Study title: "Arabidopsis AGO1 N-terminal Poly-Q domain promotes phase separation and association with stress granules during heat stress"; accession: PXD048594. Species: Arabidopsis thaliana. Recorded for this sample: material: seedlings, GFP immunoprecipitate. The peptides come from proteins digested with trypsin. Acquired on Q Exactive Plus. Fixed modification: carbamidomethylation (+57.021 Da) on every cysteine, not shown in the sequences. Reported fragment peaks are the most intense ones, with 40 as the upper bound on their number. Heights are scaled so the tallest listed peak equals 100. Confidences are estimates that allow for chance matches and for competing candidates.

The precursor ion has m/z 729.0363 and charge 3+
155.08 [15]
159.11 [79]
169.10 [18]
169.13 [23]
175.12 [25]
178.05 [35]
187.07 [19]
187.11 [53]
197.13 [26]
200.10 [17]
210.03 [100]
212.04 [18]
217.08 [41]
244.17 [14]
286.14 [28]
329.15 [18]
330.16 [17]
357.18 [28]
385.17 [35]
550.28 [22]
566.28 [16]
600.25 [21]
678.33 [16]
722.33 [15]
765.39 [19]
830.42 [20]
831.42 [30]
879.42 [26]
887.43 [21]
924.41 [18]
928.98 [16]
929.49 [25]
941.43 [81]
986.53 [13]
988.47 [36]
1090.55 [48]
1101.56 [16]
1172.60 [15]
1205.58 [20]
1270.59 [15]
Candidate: QAEPVMPVKDPTSDMAIISR
Confidence: 90%
Mods: none; Formula: C93H157N25O31S2; Precursor error: -2.2 ppm; Share of listed intensity explained: 13%; Measured neutral mass: 2184.087 Da; Order not fixed by the main ion series: Q1-A2, P4-K9, P11-S19
Identified fragments: 175.12 y1; 1090.55 y10; 1205.58 y11; 928.98 y17++; 200.10 b2; 329.15 b3